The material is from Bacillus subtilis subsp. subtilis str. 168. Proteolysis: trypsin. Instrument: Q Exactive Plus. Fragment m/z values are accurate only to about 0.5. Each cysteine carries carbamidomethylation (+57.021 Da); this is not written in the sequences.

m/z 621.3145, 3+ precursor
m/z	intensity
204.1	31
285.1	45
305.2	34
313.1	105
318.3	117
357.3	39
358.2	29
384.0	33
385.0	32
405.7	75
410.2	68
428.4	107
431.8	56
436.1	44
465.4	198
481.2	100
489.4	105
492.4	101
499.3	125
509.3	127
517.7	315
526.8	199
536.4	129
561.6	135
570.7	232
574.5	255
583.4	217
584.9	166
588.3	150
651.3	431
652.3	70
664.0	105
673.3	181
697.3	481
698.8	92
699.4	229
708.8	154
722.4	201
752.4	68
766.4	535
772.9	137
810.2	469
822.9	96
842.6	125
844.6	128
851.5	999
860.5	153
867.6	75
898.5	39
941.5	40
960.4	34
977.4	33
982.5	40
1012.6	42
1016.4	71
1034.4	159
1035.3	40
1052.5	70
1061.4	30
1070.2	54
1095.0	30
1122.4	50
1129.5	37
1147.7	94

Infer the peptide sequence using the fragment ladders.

The precursor sits at m/z 621.3145 with charge 3+, so the neutral mass is 1860.922 Da.

We read the y series from the C-terminus, starting from water plus a proton (19.018):
y2 204.1: +185.1 = a gap consistent with A + N, or G + K/Q
y3 318.3: +114.2 = N
y4 465.4: +147.1 = F
y5 536.4: +71.0 = A
y6 651.3: +114.9 = D
y7 722.4: +71.1 = A
y? 1052.5: +330.1 = a gap (residues unknown)
Delta (MH+ - last y): 809.4 = a gap (residues unknown)

b series from the N-terminal end, starting value H+ (1.007):
b? 313.1: +312.1 = maybe R + R
b? 428.4: +115.3 = D
b? 499.3: +70.9 = A
b? 697.3: +198.0 = a gap consistent with P + T, or V + V
b? 810.2: +112.9 = L/I
b? 867.6: +57.4 = G
b? 982.5: +114.9 = D

b 982.5 plus y 722.4 differs from the neutral mass plus two protons by 158.0 = a gap consistent with A + S, or G + T

These singly charged ions give only part of the sequence: <312.1>DA<198.0>LGD<158.0>ADAFN<185.1>. L stands for leucine or isoleucine, which have the same mass.

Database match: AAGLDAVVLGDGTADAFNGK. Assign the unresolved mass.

312.1 Da is AAGL, whose residues add up to 312.180.
198.0 Da is VV, whose residues add up to 198.137.
158.0 Da is GT, whose residues add up to 158.069.
185.1 Da is GK, whose residues add up to 185.116.
Its calculated mass is 1860.922 Da, and the precursor gives 1860.922.

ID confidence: 0.99
Annotation: 204.1 y2, 313.1 b4, 318.3 y3, 410.2 b5-H2O, 428.4 b5, 465.4 y4, 481.2 b6-H2O, 489.4 y10-H2O++, 499.3 b6, 517.7 y11-H2O++, 526.8 y11++, 536.4 y5, 570.7 b13++, 574.5 y12-H2O++, 583.4 y12++, 651.3 y6, 652.3 y6 isotope, 664.0 b15++, 697.3 b8, 699.4 b16++, 708.8 y15-H2O++, 722.4 y7, 766.4 y16-H2O++, 772.9 b17++, 810.2 b9, 822.9 y17-H2O++, 851.5 y18-H2O++, 860.5 y18++, 867.6 b10, 977.4 y10-H2O, 982.5 b11, 1052.5 y11